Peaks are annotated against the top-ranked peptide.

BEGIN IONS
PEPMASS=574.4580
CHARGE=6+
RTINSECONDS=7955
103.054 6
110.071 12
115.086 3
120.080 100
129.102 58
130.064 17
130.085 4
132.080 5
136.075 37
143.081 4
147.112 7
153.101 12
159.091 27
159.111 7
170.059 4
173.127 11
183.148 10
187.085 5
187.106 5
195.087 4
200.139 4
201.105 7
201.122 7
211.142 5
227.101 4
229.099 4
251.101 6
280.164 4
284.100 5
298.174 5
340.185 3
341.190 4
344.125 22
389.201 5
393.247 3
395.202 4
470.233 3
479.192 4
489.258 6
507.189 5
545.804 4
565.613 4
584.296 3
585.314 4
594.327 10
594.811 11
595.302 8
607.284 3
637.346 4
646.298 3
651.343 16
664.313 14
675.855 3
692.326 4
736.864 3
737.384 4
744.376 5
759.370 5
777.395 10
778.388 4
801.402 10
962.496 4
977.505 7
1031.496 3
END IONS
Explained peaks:
ion	m/z
y1 +K	147.112
y3 +GH	341.190
y4 +E	470.233
y5 +H	607.284
y6 +G	664.313
y7 +I	777.395
y7++	389.201
y9 +SI	977.505
y9++	489.258
y10++ +L	545.804
y11++ +P	594.327
y12++ +Y	675.855
b2 +AA	143.081
b6	584.296
b9 +IQH	962.496
b12++ +PEL	651.343
b13++ +W	744.376
b14++ +N	801.402
y1-H2O	129.102
y1-NH3	130.085
y6-H2O	646.298
y11-H2O++	585.314
b7-H2O++	340.185
a2	115.086
internal LS-CO	173.127
internal PL-CO	183.148
internal GH	195.087
internal AK	200.139
internal PM-CO	201.105
internal LS	201.122
internal PL	211.142
internal PE	227.101
internal PM	229.099
internal PLS-H2O	280.164
internal PLS	298.174
internal PMD	344.125
internal PMDY	507.189
immonium H	110.071
immonium F	120.080
immonium Y	136.075
immonium W	159.091
Candidate peptides: {"AAKPTDIQHPELWNFPMDYPLSIIGHEGHK": "almost certain"}
Intensity explained: 78%
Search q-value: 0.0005
Residues the ladder does not order: K3-D6, I7-H9, P10-L12, F15-D18, S22-I23, G28-H29

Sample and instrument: The digestion used trypsin. Spectra were recorded on Q Exactive using HCD fragmentation.